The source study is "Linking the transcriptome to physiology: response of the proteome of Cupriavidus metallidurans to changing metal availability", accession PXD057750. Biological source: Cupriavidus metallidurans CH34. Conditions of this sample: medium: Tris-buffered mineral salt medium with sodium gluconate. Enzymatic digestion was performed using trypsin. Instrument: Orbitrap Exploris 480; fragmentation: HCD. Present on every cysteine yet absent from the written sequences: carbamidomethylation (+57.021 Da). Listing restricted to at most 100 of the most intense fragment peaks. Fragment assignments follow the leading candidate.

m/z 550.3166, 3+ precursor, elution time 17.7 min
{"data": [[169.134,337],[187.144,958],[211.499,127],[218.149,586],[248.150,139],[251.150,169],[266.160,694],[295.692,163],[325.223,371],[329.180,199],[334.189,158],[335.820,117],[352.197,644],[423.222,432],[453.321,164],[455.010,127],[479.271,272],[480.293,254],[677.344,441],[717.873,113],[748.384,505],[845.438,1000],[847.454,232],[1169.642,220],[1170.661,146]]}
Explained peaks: 187.144 (a2); 218.149 (y2); 251.150 (internal LH); 266.160 (internal HK); 325.223 (internal KPV); 329.180 (y3-18); 334.189 (b3-18); 352.197 (b3); 423.222 (y9^2); 453.321 (internal KPVK); 480.293 (b4); 677.344 (y7); 748.384 (y8); 845.438 (y9); 1169.642 (y12)
Assignment: TLHKPVKPAGATTEAK [90%]
Monoisotopic mass: 1647.9308 Da | Intensity explained: 79% | Bond coverage: 6 of 15 | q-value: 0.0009 | Source protein: Translation initiation factor IF-2 (infB, Q1LLR6) | Location: 295-310 | Specificity: one end was not made by the enzyme